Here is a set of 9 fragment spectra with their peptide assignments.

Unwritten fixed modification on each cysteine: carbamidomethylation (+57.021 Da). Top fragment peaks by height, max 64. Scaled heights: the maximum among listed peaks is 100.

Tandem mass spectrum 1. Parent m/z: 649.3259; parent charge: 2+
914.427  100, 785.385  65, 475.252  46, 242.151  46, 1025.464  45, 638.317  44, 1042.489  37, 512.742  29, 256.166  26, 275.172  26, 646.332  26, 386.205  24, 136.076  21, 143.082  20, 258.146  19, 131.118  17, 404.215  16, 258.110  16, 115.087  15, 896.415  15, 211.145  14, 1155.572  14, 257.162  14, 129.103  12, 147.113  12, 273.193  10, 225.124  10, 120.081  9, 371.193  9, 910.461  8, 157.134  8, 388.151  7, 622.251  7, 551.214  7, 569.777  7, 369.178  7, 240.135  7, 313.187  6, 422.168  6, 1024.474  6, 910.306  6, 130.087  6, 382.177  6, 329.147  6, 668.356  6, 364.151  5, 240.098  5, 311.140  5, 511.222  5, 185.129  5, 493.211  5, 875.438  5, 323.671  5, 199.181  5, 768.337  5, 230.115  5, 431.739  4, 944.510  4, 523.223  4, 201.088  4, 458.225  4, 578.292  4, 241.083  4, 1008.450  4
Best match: AALQEFYAEQK - 99%
Molecular formula: C59H88N14O19; Taxon: Homo sapiens; Measured neutral mass: 1296.637 Da; Order not fixed by the main ion series: none
Identified fragments:
115.087,a2
120.081,immonium F
129.103,y1-H2O
130.087,y1-NH3
136.076,immonium Y
143.082,b2
147.113,y1
157.134,internal-AL-CO
185.129,internal-AL
201.088,internal-AE
230.115,internal-QE-CO
240.098,internal-QE-H2O
242.151,internal-LQ
256.166,b3
257.162,y2-H2O
258.110,internal-QE
258.146,y2-NH3
275.172,y2
311.140,internal-FY
313.187,internal-ALQ
329.147,internal-AEQ
364.151,internal-YAE
371.193,internal-LQE
382.177,internal-FYA
386.205,y3-H2O
404.215,y3
458.225,y4-NH3
475.252,y4
511.222,internal-EFYA
512.742,y8-H2O 2+
569.777,y9-NH3 2+
578.292,y9 2+
638.317,y5
785.385,y6
896.415,y7-H2O
914.427,y7
1024.474,y8-H2O
1025.464,y8-NH3
1042.489,y8
1155.572,y9

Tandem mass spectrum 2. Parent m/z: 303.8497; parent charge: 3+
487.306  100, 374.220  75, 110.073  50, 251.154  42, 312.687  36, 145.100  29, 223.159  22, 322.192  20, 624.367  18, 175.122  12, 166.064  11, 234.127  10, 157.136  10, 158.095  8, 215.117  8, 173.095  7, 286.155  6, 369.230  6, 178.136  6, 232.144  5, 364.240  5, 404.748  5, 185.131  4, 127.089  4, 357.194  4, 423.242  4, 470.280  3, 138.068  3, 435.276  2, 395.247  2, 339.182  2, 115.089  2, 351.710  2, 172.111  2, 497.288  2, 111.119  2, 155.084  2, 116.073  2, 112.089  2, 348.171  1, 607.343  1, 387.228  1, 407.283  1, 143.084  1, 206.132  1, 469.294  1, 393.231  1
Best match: TALHLAAGR - 99%
Molecular formula: C39H68N14O11; Taxon: Homo sapiens; Measured neutral mass: 908.527 Da; Order not fixed by the main ion series: none
Identified fragments:
110.073,immonium H
112.089,immonium R-NH3
115.089,internal-AA-CO
143.084,internal-AA
145.100,a2
155.084,b2-H2O
157.136,internal-AL-CO
158.095,y1-NH3
173.095,b2
175.122,y1
185.131,internal-AL
215.117,y2-NH3
223.159,internal-LH-CO
232.144,y2
251.154,internal-LH
286.155,y3-NH3
312.687,y6 2+
322.192,internal-ALH
357.194,y4-NH3
364.240,internal-LHL
369.230,y7 2+
374.220,y4
393.231,internal-HLAA
395.247,a4
404.748,y8 2+
423.242,b4
435.276,internal-ALHL
470.280,y5-NH3
487.306,y5
607.343,y6-NH3
624.367,y6

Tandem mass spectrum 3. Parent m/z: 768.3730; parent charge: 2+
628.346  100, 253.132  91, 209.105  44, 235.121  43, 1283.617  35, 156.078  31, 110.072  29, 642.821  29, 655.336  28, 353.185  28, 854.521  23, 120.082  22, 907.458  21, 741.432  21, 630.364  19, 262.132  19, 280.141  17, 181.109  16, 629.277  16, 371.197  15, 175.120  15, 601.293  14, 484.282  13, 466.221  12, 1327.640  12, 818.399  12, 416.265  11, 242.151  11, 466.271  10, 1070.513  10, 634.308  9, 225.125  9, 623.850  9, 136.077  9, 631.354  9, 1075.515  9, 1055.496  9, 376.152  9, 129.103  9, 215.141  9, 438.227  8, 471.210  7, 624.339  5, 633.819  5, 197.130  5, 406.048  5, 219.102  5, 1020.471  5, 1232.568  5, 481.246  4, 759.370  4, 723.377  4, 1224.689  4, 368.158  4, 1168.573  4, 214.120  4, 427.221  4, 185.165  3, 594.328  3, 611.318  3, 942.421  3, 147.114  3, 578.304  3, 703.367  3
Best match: HAAWYPSEILDPH - 99%
Molecular formula: C72H98N18O20; Taxon: Homo sapiens; Measured neutral mass: 1534.731 Da; Order not fixed by the main ion series: H1-A2, P6-S7
Identified fragments:
110.072,immonium H
136.077,immonium Y
156.078,y1
181.109,a2
209.105,b2
235.121,y2-H2O
253.132,y2
262.132,b3-H2O
280.141,b3
353.185,y6-H2O 2+
368.158,y3
427.221,internal-PSEI
438.227,a4
466.221,b4
481.246,y4
594.328,y5
601.293,a5
629.277,b5
655.336,internal-PSEILD
723.377,y6
759.370,parent-H2O 2+
907.458,y8
942.421,b8
1055.496,b9
1070.513,y9
1168.573,b10
1283.617,b11
1327.640,y11

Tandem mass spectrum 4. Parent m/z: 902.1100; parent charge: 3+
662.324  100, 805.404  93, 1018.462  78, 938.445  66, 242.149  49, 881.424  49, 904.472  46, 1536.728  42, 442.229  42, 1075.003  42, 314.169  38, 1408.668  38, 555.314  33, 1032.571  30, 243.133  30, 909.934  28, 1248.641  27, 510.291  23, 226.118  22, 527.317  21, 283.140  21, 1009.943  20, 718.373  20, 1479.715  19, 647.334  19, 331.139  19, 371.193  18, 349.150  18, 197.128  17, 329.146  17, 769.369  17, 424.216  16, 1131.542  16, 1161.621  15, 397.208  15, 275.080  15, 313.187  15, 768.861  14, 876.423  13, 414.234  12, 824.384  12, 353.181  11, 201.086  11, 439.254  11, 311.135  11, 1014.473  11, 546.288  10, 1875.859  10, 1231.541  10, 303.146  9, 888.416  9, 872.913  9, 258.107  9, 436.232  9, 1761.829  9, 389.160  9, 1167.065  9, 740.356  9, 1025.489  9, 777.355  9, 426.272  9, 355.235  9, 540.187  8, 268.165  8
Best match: GALEALLCGGPQGACSEKVSATREEL with an M+1 precursor - 90%
Molecular formula: C111H187N33O41S2; Taxon: Homo sapiens; Measured neutral mass: 2703.308 Da (M+1 peak); Order not fixed by the main ion series: G1-L3, P11-Q12, S16-E17, R23-L26
Identified fragments:
201.086,internal-EA
226.118,internal-PQ
242.149,b3
243.133,y2-H2O
275.080,internal-CGG
283.140,internal-GPQ
314.169,internal-ALE
353.181,b4-H2O
371.193,b4
414.234,a5
424.216,b5-H2O
442.229,b5
527.317,a6
546.288,y4
555.314,b6
647.334,y5
718.373,y6
740.356,y13 2+
768.861,y14 2+
769.369,y14 2+ isotope
805.404,y7
824.384,y15-NH3 2+
872.913,y16-NH3 2+
881.424,y16 2+
904.472,y8
909.934,y17 2+
938.445,y18 2+
1009.943,y19-NH3 2+
1018.462,y19 2+
1032.571,y9
1075.003,y20 2+
1131.542,y21 2+
1167.065,y22 2+
1248.641,y11
1408.668,y12
1479.715,y13
1536.728,y14
1761.829,y16

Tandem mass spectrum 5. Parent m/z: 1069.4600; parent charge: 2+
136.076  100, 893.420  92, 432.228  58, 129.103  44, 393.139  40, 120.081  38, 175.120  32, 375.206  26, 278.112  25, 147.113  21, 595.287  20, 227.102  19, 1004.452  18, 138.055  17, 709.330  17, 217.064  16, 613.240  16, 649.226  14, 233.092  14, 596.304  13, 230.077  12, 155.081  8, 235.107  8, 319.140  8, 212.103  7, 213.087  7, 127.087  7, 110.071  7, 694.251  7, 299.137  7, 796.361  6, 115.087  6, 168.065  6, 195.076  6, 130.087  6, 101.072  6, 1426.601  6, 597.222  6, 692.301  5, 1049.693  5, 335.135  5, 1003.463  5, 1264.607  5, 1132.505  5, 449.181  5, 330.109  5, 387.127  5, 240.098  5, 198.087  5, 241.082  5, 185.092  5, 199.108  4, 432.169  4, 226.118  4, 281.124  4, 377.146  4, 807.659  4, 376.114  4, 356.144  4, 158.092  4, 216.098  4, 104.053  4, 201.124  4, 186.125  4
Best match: YNDFGNYNQQPSNYGPMK with an M+1 precursor - 90%
Molecular formula: C94H129N25O31S; Taxon: Homo sapiens; Measured neutral mass: 2136.905 Da (M+1 peak); Order not fixed by the main ion series: Y1-N2, F4-G5, N6-Q10, P16-M17
Identified fragments:
101.072,immonium Q
104.053,immonium M
120.081,immonium F
127.087,internal-GP-CO
129.103,y1-H2O
130.087,y1-NH3
136.076,immonium Y
147.113,y1
155.081,internal-GP
185.092,internal-PS
226.118,internal-QP
230.077,internal-ND
278.112,b2
281.124,internal-PSN-H2O
299.137,internal-PSN
319.140,internal-FGN
335.135,internal-GNY
375.206,y3
376.114,b3-NH3
377.146,internal-NDF
393.139,b3
432.228,y4
449.181,internal-YGPM
595.287,y5
597.222,b5
692.301,y6-NH3
694.251,b6-NH3
709.330,y6
796.361,y7
893.420,y8
1003.463,y9-H2O
1004.452,y9-NH3
1132.505,y10-NH3

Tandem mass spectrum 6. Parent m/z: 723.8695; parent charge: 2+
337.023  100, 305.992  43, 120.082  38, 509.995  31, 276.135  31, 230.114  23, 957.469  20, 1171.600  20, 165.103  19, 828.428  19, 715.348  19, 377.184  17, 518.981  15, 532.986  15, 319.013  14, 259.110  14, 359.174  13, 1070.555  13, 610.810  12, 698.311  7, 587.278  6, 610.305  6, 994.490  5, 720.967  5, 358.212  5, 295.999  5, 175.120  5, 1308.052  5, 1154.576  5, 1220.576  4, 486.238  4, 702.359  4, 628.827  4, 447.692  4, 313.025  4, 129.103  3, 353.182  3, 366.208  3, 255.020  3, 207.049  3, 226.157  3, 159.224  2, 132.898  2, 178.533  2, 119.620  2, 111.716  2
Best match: FQTIELQNDKPN - 99%
Molecular formula: C63H99N17O22; Taxon: Homo sapiens; Measured neutral mass: 1445.724 Da; Order not fixed by the main ion series: F1-Q2, N8-D9, P11-N12
Identified fragments:
120.082,immonium F
226.157,internal-KP
230.114,y2
259.110,b2-NH3
276.135,b2
358.212,y3
359.174,b3-H2O
377.184,b3
587.278,y5
698.311,y6-NH3
715.348,y6
828.428,y7
957.469,y8
1070.555,y9
1154.576,y10-NH3
1171.600,y10

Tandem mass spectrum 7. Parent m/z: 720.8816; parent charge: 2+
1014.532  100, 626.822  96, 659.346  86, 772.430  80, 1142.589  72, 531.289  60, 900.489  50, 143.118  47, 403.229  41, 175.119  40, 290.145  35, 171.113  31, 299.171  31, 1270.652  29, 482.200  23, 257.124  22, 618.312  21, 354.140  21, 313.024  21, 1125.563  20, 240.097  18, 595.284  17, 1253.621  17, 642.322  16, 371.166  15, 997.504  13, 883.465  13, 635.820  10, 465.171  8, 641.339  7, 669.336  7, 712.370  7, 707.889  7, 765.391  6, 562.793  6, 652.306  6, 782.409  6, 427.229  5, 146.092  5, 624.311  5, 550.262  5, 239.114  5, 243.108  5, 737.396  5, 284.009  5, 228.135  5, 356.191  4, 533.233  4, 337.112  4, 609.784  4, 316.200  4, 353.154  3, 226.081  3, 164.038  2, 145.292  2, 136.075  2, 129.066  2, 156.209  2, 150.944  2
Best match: AVQQNQLQQLDR - 99%
Molecular formula: C59H101N21O21; Taxon: Homo sapiens; Measured neutral mass: 1439.749 Da; Order not fixed by the main ion series: A1-V2
Identified fragments:
143.118,a2
171.113,b2
175.119,y1
228.135,internal-VQ
243.108,internal-QN
257.124,internal-QQ
290.145,y2
299.171,b3
356.191,internal-VQQ
371.166,internal-QQN
403.229,y3
427.229,b4
531.289,y4
562.793,y9-H2O 2+
626.822,y10-H2O 2+
641.339,y5-H2O
642.322,y5-NH3
652.306,b6-NH3
659.346,y5
669.336,b6
712.370,parent-NH3 2+
765.391,b7-NH3
772.430,y6
782.409,b7
883.465,y7-NH3
900.489,y7
997.504,y8-NH3
1014.532,y8
1125.563,y9-NH3
1142.589,y9
1253.621,y10-NH3
1270.652,y10

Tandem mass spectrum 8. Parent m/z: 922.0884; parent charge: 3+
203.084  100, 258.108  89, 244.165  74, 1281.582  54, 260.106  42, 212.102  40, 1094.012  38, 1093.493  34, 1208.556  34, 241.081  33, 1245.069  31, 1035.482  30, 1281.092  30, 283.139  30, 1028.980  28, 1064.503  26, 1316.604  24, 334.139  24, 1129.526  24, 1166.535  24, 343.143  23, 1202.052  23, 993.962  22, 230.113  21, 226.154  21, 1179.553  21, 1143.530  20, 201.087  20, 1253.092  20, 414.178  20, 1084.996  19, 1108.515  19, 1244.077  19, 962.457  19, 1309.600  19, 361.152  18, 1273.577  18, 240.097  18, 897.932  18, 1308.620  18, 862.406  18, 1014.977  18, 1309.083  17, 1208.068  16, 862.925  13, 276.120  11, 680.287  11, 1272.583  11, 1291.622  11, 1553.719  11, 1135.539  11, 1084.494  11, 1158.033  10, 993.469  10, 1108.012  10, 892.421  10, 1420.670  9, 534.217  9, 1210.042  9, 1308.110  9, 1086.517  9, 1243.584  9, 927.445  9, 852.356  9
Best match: MAGTAFDFENMKRKQNDVFGEAEQ with an M+1 precursor - 90%
Molecular formula: C118H179N33O40S2; Taxon: Homo sapiens; Measured neutral mass: 2763.243 Da (M+1 peak); Order not fixed by the main ion series: F6-D7, F8-K12, R13-V18, F19-A22
Identified fragments:
203.084,b2
212.102,internal-AGT-H2O
230.113,internal-AGT
258.108,y2-H2O
260.106,b3
276.120,y2
334.139,internal-AFD
343.143,b4-H2O
361.152,b4
414.178,b5-H2O
680.287,y6
1035.482,y17 2+
1084.494,y18-NH3 2+
1084.996,y18-NH3 2+ isotope
1158.033,y19-NH3 2+
1166.535,y19 2+
1202.052,y20 2+
1243.584,y21-H2O 2+
1244.077,y21-NH3 2+
1272.583,y22-NH3 2+
1281.092,y22 2+
1309.083,b23 2+
1316.604,y23 2+
1420.670,y12

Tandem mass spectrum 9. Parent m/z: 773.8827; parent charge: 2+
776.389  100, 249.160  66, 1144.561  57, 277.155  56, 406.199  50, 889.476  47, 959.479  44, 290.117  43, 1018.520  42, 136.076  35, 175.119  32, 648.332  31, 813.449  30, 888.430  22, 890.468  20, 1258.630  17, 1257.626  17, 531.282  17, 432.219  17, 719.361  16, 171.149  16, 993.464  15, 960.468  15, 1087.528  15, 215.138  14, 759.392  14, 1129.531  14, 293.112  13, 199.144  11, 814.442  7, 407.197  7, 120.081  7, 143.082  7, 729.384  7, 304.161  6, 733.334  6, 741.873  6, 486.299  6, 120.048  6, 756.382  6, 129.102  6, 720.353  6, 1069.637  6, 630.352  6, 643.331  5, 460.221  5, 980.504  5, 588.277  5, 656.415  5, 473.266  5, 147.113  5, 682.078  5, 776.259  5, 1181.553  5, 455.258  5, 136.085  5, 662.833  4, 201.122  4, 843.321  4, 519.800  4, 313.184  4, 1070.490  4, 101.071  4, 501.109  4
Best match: AAM(+15.99)LGQAEEVVQER - 99%
Molecular formula: C63H107N19O24S; Taxon: Homo sapiens; Measured neutral mass: 1545.751 Da; Order not fixed by the main ion series: none
Identified fragments:
101.071,immonium Q
143.082,b2
175.119,y1
290.117,b3
304.161,y2
432.219,y3
460.221,b5
531.282,y4
588.277,b6
630.352,y5
759.392,y6
888.430,y7
959.479,y8
1070.490,y9-NH3
1087.528,y9
1144.561,y10
1257.626,y11
1258.630,y11 isotope

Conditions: Species sampled: Homo sapiens. Spectra were acquired by HCD fragmentation.